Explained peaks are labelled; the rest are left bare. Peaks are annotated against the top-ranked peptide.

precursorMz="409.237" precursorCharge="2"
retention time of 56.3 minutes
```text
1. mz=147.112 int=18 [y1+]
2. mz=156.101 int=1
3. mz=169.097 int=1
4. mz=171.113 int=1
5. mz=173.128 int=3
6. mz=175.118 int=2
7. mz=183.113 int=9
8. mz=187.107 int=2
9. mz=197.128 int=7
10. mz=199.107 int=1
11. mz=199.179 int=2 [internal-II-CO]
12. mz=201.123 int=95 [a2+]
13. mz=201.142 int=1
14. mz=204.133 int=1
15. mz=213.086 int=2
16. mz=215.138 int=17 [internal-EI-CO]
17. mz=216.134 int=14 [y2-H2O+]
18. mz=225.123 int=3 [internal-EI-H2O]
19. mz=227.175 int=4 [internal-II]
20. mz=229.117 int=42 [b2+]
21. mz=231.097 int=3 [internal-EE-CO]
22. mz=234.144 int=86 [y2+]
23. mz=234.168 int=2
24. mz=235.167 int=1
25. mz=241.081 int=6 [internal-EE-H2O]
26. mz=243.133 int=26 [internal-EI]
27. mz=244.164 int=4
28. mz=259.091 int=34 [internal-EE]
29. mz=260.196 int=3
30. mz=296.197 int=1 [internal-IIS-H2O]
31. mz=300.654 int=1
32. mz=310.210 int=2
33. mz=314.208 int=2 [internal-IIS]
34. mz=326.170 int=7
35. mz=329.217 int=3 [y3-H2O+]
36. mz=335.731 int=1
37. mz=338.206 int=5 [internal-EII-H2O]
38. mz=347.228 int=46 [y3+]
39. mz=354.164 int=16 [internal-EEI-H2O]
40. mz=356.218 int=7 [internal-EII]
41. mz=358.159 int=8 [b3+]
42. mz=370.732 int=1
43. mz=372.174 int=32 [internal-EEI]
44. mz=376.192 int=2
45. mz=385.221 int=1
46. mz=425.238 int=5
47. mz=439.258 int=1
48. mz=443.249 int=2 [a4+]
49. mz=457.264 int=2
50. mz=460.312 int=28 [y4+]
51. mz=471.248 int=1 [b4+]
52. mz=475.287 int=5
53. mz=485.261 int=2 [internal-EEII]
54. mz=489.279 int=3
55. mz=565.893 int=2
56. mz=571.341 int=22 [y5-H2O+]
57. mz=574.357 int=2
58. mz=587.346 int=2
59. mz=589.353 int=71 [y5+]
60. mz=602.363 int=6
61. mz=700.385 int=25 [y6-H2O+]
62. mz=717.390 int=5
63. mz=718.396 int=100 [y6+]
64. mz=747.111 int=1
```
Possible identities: {"VEEIISK": "confident, 99%"}
Mods: none | Protein match: DUF302 domain-containing protein (CSP5_0071, A0A1N5S400) | Location: 3-9 | Measured neutral mass: 816.459 Da | Residues whose order the peaks leave open: none

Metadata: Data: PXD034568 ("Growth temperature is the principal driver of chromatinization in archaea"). Recorded for this sample: organism: Methanomassiliicoccus luminyensis; strain: DSM 25720; material: cells; extract: whole cell extract; time: 10 days growth. Digestion: trypsin. Acquired on Q Exactive with HCD.